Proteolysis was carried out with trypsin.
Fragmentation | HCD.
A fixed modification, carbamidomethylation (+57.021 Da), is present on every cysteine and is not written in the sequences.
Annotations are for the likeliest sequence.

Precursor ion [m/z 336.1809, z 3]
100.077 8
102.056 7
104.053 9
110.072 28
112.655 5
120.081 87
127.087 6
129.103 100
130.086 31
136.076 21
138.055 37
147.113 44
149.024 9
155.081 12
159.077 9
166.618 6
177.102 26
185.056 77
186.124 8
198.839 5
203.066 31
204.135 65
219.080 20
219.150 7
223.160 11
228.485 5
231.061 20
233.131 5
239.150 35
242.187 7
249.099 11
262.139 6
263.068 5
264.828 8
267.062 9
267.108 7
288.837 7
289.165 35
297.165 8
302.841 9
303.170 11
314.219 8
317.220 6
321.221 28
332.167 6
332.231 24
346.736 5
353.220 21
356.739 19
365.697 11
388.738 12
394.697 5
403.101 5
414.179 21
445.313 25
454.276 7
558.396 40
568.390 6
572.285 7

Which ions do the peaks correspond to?
M immonium at 104.053, y1-H2O at 129.103, y1-NH3 at 130.086, y1 at 147.113, y3++ at 166.618, y2-H2O at 186.124, a2 at 203.066, y2 at 204.135, y4++ at 223.160, b2 at 231.061, y3-H2O at 314.219, y6-CH4SO++ at 321.221, internal-AM[Oxidation]L at 332.167, y3 at 332.231, y6++ at 353.220, y7-CH4SO++ at 356.739, y7++ at 388.738, y4 at 445.313, y5 at 558.396

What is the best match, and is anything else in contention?
1. DDAM[Oxidation]LLKGK [99%]

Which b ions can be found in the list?
b2.

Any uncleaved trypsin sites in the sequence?
1 missed, following K7.

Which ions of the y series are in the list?
y1, y2, y3, y4, y5, y6 and y7.